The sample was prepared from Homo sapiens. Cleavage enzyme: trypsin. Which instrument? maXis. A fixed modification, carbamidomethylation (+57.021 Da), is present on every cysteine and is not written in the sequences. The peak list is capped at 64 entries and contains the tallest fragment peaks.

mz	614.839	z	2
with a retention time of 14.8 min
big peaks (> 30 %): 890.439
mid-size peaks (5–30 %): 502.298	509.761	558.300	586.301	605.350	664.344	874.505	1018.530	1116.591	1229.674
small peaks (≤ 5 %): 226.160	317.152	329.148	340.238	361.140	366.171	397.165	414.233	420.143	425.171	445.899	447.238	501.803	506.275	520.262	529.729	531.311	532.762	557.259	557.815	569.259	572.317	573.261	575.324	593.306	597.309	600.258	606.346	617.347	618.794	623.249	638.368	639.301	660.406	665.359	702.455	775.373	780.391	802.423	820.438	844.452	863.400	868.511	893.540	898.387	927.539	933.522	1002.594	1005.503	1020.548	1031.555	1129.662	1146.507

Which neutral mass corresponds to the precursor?
1227.663 Da, obtained as 2 × (m/z − 1.00728).

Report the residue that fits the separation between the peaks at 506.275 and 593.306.
The two peaks differ by 87.031; this matches serine (S), residue mass 87.032.

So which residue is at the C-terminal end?
Arginine [R].

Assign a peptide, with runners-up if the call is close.
IPKPEASFSPR
Est. probability: 0.99
Close rivals: -

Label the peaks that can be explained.
506.275: y(4), 593.306: y(5), 664.344: y(6), 890.439: y(8), 1018.530: y(9), 558.300: y(10)²⁺, 775.373: y(7)-H2O

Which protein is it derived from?
Inter-alpha-trypsin inhibitor heavy chain H4 (ITIH4, Q14624), residues 634 to 644.